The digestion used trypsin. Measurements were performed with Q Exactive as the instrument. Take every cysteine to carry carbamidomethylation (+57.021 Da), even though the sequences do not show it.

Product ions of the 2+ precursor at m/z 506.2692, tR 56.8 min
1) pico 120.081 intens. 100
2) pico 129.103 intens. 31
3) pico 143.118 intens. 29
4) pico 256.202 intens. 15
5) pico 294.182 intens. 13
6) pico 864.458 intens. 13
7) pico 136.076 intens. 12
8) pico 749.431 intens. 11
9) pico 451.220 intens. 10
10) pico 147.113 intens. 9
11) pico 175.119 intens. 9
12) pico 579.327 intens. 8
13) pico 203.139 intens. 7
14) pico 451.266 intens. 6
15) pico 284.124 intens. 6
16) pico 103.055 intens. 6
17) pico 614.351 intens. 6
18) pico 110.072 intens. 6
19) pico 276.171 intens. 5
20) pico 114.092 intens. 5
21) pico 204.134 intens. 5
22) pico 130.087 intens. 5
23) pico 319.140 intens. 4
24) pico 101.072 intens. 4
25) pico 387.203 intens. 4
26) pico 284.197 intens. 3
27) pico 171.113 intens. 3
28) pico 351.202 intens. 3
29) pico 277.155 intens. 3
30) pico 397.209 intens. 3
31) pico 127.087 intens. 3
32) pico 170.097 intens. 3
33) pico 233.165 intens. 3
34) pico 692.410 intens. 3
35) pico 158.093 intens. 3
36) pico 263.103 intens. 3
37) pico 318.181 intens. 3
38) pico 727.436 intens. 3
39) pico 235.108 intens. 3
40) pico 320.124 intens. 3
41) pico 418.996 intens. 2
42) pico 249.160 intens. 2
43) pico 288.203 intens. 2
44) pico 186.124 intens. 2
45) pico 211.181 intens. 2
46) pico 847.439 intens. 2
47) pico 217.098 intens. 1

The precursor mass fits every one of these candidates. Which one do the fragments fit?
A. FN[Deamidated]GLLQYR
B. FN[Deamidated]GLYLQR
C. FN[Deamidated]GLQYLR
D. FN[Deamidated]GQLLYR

It's C: FN[Deamidated]GLQYLR. For the b and y ions, the match counts are 7 for A, 7 for B, 9 for C and 7 for D.

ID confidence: high, 99%
Peak identities:
- 101.072: imm(Q)
- 120.081: imm(F)
- 136.076: imm(Y)
- 143.118: internal GL-CO
- 158.093: y1-NH3
- 171.113: internal GL
- 175.119: y1
- 235.108: a2
- 249.160: internal YL-CO
- 263.103: b2
- 277.155: internal YL
- 288.203: y2
- 320.124: b3
- 451.266: y3
- 579.327: y4
- 692.410: y5
- 749.431: y6
- 847.439: y7-NH3
- 864.458: y7